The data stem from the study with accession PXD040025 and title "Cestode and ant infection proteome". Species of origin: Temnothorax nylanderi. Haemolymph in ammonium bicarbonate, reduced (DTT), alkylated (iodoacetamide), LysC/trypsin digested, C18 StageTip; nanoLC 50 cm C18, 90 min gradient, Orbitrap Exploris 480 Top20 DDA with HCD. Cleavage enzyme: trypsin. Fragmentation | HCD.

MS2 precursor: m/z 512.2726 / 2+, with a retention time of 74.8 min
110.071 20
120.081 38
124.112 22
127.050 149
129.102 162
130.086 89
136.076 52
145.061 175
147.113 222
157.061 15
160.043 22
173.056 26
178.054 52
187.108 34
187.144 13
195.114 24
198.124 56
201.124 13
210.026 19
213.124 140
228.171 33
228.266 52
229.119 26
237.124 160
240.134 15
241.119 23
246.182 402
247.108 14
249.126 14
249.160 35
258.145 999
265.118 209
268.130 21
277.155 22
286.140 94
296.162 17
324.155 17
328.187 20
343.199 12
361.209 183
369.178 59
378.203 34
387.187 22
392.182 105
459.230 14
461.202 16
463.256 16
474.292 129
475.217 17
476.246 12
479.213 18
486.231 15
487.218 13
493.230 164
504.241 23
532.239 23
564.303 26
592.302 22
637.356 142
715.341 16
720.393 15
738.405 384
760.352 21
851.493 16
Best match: (cam)-DLTYIDVK
Confidence in the match: 0.80
Runners-up: D(cam)LTYIDVK (prob. 0.10)
Precursor neutral mass: 1022.531 Da
Peak labels for the first candidate: 129.102 (y1-H2O), 130.086 (y1-NH3), 136.076 (immonium Y), 145.061 (a1), 147.113 (y1), 173.056 (b1), 201.124 (int ID-CO), 228.171 (y2-H2O), 229.119 (int ID), 237.124 (int TY-CO), 246.182 (y2), 247.108 (int TY-H2O), 249.160 (int YI-CO), 258.145 (a2), 265.118 (int TY), 268.130 (b2-H2O), 277.155 (int YI), 286.140 (b2), 328.187 (int IDV), 343.199 (y3-H2O), 361.209 (y3), 369.178 (b3-H2O), 378.203 (int LTY), 387.187 (b3), 392.182 (int YID), 474.292 (y4), 493.230 (int TYID), 532.239 (b4-H2O), 637.356 (y5), 720.393 (y6-H2O), 738.405 (y6), 760.352 (b6-H2O), 851.493 (y7)